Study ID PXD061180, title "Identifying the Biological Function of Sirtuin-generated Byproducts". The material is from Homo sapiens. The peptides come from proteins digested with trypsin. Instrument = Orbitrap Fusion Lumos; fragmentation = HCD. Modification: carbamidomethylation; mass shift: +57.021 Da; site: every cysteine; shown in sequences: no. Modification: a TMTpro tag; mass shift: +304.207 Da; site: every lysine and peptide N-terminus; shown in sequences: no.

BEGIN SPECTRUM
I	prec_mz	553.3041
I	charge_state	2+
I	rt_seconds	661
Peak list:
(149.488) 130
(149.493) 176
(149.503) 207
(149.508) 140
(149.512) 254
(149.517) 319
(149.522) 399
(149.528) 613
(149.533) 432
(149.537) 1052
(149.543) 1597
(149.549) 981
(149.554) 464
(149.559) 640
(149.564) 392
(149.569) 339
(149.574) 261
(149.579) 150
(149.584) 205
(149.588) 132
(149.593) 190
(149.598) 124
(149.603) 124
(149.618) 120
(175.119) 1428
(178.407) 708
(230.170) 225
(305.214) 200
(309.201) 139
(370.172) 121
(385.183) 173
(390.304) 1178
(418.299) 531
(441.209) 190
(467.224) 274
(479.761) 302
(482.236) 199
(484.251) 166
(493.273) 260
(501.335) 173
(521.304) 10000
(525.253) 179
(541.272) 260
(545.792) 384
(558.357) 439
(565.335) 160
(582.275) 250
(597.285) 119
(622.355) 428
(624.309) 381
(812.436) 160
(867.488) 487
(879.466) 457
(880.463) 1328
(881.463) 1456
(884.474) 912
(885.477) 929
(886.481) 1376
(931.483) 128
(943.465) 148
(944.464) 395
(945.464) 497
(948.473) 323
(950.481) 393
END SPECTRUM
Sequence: IM[Oxidation]GPPDR [possible]
Assigned peaks: {"175.119": "y1", "484.251": "y4", "541.272": "y5", "418.299": "b1", "565.335": "b2", "622.355": "b3", "931.483": "b6", "370.172": "y3-17", "467.224": "y4-17", "624.309": "y6-64", "501.335": "b2-64", "558.357": "b3-64", "867.488": "b6-64", "390.304": "a1", "521.304": "prec-64^2+", "305.214": "tag ion"}